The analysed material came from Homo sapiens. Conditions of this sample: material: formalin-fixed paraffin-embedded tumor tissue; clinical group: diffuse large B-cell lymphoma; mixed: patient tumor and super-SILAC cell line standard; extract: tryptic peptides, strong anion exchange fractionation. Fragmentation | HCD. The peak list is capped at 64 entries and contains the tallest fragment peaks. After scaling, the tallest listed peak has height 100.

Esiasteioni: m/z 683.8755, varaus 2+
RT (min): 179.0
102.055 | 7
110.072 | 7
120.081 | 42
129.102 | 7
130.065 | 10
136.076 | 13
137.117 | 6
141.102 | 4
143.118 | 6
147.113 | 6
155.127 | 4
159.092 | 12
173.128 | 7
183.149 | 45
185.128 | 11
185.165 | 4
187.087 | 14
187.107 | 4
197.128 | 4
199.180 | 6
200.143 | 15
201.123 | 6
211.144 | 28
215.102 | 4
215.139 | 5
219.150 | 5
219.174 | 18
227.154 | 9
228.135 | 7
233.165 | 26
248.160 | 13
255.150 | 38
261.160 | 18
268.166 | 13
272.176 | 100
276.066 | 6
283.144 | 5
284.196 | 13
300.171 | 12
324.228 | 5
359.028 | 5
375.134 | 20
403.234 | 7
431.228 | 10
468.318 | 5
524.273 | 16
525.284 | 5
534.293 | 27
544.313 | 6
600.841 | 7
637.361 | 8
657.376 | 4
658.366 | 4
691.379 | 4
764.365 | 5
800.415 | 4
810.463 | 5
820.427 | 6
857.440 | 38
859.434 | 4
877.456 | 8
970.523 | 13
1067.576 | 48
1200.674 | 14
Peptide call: WIPLGYIFETK
Match confidence: confident
Modified residues: none
Chemical formula: C69H99N13O16
Monoisotopic mass: 1365.7333 Da
Matched intensity: 63%
Cleavages seen: 8 of 10
Organism: Homo sapiens
Neutral mass: 1365.736 Da
Order not fixed by the main ion series: W1-I2, F8-E9
Peak labels: a2 at 272.176, y9 at 1067.576, int(IP-CO) at 183.149, F immonium at 120.081, y7 at 857.440, int(IP) at 211.144, y9++ at 534.293, int(IF-CO) at 233.165, int(IF) at 261.160, y4 at 524.273, y8 at 970.523, Y immonium at 136.076, y2 at 248.160, int(PLG) at 268.166, b2 at 300.171, W immonium at 159.092, int(PLGY) at 431.228, y5 at 637.361, y1-H2O at 129.102, E immonium at 102.055, int(PLGYI) at 544.313, y1 at 147.113, y9-H2O++ at 525.284, int(IPL) at 324.228, int(PLGYIF) at 691.379, y6 at 800.415